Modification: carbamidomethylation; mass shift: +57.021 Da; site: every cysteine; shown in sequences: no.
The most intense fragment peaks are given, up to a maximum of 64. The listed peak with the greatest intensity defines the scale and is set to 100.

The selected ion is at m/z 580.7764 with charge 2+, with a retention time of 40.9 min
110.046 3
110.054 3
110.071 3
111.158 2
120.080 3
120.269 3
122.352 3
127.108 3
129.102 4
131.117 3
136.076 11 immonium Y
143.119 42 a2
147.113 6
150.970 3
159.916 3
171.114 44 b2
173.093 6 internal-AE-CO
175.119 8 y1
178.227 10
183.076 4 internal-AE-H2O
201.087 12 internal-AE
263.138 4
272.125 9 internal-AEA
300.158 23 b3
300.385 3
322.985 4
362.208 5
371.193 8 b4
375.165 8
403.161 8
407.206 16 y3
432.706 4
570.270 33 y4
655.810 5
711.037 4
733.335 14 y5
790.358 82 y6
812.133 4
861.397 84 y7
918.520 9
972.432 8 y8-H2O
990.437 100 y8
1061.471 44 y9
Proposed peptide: VAEAGYYTMR (99%)
Mods: none; Chemical formula: C51H77N13O16S; Calculated monoisotopic mass: 1159.5332 Da; Backbone bonds with an ion: 8 of 9

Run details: Proteolytic enzyme: trypsin. Tandem mass spectra were obtained on Orbitrap Fusion Lumos by means of HCD fragmentation.